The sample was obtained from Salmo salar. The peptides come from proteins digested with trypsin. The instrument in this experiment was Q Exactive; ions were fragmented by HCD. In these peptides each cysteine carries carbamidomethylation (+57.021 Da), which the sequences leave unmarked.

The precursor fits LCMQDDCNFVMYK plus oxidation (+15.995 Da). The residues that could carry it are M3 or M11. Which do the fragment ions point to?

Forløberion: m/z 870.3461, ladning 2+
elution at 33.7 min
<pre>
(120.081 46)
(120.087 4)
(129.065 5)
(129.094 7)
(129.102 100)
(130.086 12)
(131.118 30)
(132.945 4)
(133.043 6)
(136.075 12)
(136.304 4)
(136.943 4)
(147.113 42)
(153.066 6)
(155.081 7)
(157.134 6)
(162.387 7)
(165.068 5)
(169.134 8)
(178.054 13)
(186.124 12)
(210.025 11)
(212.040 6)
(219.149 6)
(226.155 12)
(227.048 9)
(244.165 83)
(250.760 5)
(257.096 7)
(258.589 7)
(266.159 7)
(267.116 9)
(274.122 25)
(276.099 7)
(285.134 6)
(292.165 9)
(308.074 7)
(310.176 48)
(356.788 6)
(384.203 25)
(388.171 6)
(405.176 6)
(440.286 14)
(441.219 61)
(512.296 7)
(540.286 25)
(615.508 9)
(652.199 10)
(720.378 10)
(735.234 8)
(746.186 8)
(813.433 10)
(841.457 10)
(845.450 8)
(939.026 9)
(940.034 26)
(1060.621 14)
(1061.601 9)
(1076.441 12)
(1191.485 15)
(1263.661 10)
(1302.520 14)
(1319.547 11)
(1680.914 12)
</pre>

Judged by y3 at 441.219, y4 at 540.286 and y9 at 1191.485, the fit is to M3 and not to M11. The site turns out to be M3: LCM(ox)QDDCNFVMYK.

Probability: 99%
Peak assignments: 120.081 (imm F), 129.102 (y1-H2O), 130.086 (y1-NH3), 133.043 (imm C(cam)), 136.075 (imm Y), 147.113 (y1), 274.122 (b2), 292.165 (y2-H2O), 310.176 (y2), 441.219 (y3), 540.286 (y4), 1076.441 (y8), 1191.485 (y9), 1302.520 (y10-NH3), 1319.547 (y10)